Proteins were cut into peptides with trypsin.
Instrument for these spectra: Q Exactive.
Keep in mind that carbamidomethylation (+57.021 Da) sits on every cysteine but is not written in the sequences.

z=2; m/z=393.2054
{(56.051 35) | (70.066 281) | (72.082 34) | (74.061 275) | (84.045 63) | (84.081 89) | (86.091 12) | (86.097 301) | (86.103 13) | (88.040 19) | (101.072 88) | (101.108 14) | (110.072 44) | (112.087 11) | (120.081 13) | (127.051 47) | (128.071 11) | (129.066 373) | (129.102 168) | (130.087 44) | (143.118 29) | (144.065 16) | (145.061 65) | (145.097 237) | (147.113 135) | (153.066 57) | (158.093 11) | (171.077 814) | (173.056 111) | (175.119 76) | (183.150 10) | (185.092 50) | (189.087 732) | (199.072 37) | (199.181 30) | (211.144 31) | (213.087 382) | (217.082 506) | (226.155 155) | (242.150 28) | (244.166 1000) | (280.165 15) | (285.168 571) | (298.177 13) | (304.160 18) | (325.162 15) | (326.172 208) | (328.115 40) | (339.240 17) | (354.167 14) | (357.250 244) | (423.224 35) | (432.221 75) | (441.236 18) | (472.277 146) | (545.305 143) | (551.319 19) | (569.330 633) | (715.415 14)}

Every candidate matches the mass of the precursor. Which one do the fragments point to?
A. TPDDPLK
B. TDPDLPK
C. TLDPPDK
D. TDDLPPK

Best fit: B
Looking at matched b and y ions, we get 3 for A, 7 for B, 1 for C and 5 for D.

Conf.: near certain
Annotated peaks:
m/z 70.066: immonium P
m/z 74.061: a1
m/z 84.081: immonium K-NH3
m/z 86.097: immonium L/I
m/z 88.040: immonium D
m/z 101.108: immonium K
m/z 129.102: y1-H2O
m/z 130.087: y1-NH3
m/z 147.113: y1
m/z 183.150: int LP-CO
m/z 185.092: int DP-CO
m/z 189.087: a2
m/z 199.072: b2-H2O
m/z 211.144: int LP
m/z 213.087: int DP
m/z 217.082: b2
m/z 226.155: y2-H2O
m/z 244.166: y2
m/z 285.168: y5 2+
m/z 326.172: int PDL
m/z 328.115: int DPD
m/z 339.240: y3-H2O
m/z 357.250: y3
m/z 423.224: int PDLP
m/z 472.277: y4
m/z 551.319: y5-H2O
m/z 569.330: y5